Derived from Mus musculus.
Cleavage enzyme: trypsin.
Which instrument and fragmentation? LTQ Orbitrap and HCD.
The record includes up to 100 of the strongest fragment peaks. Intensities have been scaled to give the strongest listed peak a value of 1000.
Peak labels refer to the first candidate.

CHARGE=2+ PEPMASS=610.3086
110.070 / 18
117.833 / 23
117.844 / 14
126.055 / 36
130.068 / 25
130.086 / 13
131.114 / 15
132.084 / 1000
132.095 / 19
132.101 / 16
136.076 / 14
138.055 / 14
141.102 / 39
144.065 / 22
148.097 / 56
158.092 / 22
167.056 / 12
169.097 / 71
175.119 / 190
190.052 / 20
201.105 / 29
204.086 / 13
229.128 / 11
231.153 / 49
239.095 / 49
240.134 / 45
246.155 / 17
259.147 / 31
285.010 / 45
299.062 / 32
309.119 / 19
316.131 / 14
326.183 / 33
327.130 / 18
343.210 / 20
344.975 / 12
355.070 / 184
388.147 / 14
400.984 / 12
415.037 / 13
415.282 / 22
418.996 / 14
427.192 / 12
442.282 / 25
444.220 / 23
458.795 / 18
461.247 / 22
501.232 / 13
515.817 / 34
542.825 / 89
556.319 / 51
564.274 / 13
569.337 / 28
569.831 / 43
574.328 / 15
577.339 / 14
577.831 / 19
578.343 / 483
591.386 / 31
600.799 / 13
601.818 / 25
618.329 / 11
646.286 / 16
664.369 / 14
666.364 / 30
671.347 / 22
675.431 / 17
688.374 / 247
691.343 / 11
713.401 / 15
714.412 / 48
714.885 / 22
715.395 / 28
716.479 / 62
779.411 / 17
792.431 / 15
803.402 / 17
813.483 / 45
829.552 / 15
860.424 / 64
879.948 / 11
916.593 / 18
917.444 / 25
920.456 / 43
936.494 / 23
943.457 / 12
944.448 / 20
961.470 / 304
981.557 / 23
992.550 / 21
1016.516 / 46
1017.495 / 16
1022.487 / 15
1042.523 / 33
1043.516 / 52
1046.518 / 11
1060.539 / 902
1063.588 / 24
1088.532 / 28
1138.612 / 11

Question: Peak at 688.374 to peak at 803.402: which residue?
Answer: Observed difference: 115.028. Matching residue: aspartate (D). Residue mass: 115.027.

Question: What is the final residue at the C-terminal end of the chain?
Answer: The residue is arginine (R).

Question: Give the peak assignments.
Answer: y1+ +R = 175.119, y2+ +A = 246.155, y4+ +NT = 461.247, y5+ +I = 574.328, y6+ +N = 688.374, y7+ +D = 803.402, y8+ +G = 860.424, y9+ +T = 961.470, y10+ +V = 1060.539, b2+ +(+28.03)-MV = 259.147, b6+ = 646.286, y1-NH3+ = 158.092, y2-NH3+ = 229.128, y4-NH3+ = 444.220, y5-H2O+ = 556.319, y6-NH3+ = 671.347, y9-H2O+ = 943.457, y9-NH3+ = 944.448, y10-H2O+ = 1042.523, y10-NH3+ = 1043.516, a1+ = 132.084, a2+ = 231.153, int. TGDN = 388.147

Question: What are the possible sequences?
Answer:
1) (+28.03)-MVTGDNINTAR - highly likely, 90%

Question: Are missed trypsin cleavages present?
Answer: No site was missed.

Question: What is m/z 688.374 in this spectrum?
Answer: It is y6+ at m/z 688.374: the last 6 residues (NINTAR), charge 1+.

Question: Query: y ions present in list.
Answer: y1, y2, y4, y5, y6, y7, y8, y9 and y10.